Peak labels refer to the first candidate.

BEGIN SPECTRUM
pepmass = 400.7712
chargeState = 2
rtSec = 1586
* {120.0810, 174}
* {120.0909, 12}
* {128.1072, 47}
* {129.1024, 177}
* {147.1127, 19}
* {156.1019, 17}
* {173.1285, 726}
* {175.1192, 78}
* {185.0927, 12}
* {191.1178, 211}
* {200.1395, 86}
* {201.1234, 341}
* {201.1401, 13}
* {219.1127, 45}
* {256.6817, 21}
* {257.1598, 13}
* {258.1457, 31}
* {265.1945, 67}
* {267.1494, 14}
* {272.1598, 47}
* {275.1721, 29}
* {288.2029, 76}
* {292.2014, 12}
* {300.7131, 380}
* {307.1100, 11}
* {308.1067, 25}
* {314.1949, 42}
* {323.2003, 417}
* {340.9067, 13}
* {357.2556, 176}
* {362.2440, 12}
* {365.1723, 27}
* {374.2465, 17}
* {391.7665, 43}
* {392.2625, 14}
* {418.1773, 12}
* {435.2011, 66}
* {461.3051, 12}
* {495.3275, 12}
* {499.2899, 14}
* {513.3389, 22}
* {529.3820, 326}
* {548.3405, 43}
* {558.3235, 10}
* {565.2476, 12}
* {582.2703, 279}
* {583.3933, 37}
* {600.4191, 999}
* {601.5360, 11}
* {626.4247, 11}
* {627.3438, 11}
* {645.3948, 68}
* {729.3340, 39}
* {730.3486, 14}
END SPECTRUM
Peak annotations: 600.4191: y5; 173.1285: a2; 300.7131: y5(2+); 201.1234: b2; 529.3820: y4; 357.2556: y6(2+); 200.1395: internal-AK; 175.1192: y1; 288.2029: y2; 265.1945: y4(2+); 272.1598: b3; 391.7665: precursor-H2O(2+); 583.3933: y5-NH3; 513.3389: b5; 256.6817: y4-NH3(2+); 392.2625: precursor-NH3(2+); 292.2014: y5-NH3(2+); 495.3275: b5-H2O; 626.4247: b6
Peptide: SLAKILR
Est. probability: 0.95
Next best: none in contention
Mods: none
Theoretical neutral mass: 799.5280 Da
Precursor mass error: -0.2 ppm
Share of listed intensity explained: 64%
Bonds covered: 5 of 6
Neutral mass: 799.528 Da

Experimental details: Sample details: run type: standard. Fragmentation was done with HCD. No biological sample was used; the peptides were synthesised.